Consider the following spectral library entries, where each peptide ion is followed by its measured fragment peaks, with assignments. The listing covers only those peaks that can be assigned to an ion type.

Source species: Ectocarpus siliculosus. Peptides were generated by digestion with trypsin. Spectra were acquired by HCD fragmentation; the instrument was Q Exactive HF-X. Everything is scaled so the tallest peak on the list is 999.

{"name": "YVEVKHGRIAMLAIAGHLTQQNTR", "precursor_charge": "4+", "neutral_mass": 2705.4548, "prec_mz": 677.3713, "ions": [[201.124, 182, "int(VE-CO)"], [229.118, 133, "int(VE)"], [235.144, 999, "a2"], [263.139, 395, "b2"], [392.181, 292, "b3"], [499.261, 200, "y8++"], [518.267, 169, "y4"], [527.771, 105, "y9++"], [563.294, 153, "y10++"], [616.349, 136, "b17+++"], [619.829, 82, "y11++"], [636.603, 145, "y23++++"], [636.856, 172, "y23++++ iso1"], [646.323, 257, "y5"], [672.868, 99, "prec-H2O++++"], [673.122, 127, "prec-NH3++++"], [673.369, 213, "prec-NH3++++ iso1"], [696.711, 278, "y19+++"], [699.388, 78, "b12++"], [734.909, 285, "b13++"], [739.412, 285, "y20+++"], [747.374, 955, "y6"], [772.435, 262, "y21+++"], [791.454, 98, "b14++"], [815.447, 682, "y22+++"], [826.969, 84, "b15++"], [855.480, 305, "b16++"], [860.458, 536, "y7"], [997.514, 104, "y8"], [1054.538, 196, "y9"], [1125.577, 209, "y10"]]}
Confidence in the match: 99%

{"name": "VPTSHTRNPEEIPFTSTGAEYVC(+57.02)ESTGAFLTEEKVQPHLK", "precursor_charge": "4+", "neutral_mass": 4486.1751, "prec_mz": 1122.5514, "ions": [[346.177, 79, "int(PFT)"], [494.311, 307, "y4"], [560.283, 66, "b10++"], [615.801, 63, "b11-H2O++"], [622.371, 60, "y5"], [624.802, 731, "b11++"], [672.334, 72, "b12-H2O++"], [681.344, 999, "b12++"], [729.863, 77, "b13++"], [730.366, 106, "b13++ iso1"], [803.406, 158, "b14++"], [853.918, 138, "b15++"], [888.437, 112, "b16-H2O++"], [892.976, 64, "y16++"], [893.458, 125, "b8"], [938.961, 80, "b17-H2O++"], [947.959, 65, "b17++"], [957.504, 55, "y17++"], [976.472, 89, "b18++"], [1012.007, 127, "b19++"], [1037.513, 263, "y18++"], [1042.845, 299, "y28+++"], [1076.521, 160, "b20++"], [1087.047, 186, "y19++"], [1118.300, 80, "prec-NH3++++"], [1118.545, 124, "prec-NH3++++ iso1"], [1168.594, 183, "y20++"], [1207.571, 81, "b22++"], [1208.643, 213, "y10"], [1233.123, 162, "y21++"], [1248.591, 268, "b11"], [1268.609, 97, "y22++"], [1297.143, 287, "y23++"], [1321.737, 98, "y11"], [1347.665, 174, "y24++"], [1361.684, 864, "b12"], [1441.690, 169, "y26++"], [1468.806, 90, "y12"], [1515.239, 70, "y27++"], [1554.755, 57, "y28-H2O++"], [1563.745, 595, "y28++"], [1596.861, 79, "y14"], [2074.013, 55, "y18"]]}
Confidence in the match: 99%

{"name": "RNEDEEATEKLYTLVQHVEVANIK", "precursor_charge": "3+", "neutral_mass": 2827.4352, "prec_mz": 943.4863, "ions": [[260.197, 306, "y2"], [374.240, 289, "y3"], [445.278, 408, "y4"], [515.221, 405, "b4"], [544.348, 260, "y5"], [649.304, 381, "b11-H2O++"], [658.309, 764, "b11++"], [673.388, 421, "y6"], [739.842, 399, "b12++"], [772.461, 362, "y7"], [773.307, 312, "b6"], [781.357, 169, "b13-H2O++"], [837.907, 199, "b14-H2O++"], [844.342, 402, "b7"], [846.910, 202, "b14++"], [887.444, 178, "b15-H2O++"], [896.442, 166, "b15++"], [896.942, 274, "b15++ iso1"], [909.518, 839, "y8"], [934.018, 278, "y16-NH3++"], [937.489, 312, "prec-H2O+++"], [937.815, 845, "prec-NH3+++"], [945.384, 388, "b8"], [960.468, 209, "b16++"], [1020.554, 318, "y9-NH3"], [1029.004, 379, "b17++"], [1037.575, 701, "y9"], [1074.432, 999, "b9"], [1078.536, 428, "b18++"], [1136.643, 710, "y10"], [1143.059, 383, "b19++"], [1192.598, 247, "b20++"], [1202.525, 333, "b10"], [1228.115, 358, "b21++"], [1249.735, 360, "y11"], [1285.135, 413, "b22++"], [1350.784, 559, "y12"], [1513.840, 457, "y13"]]}
Confidence in the match: 99%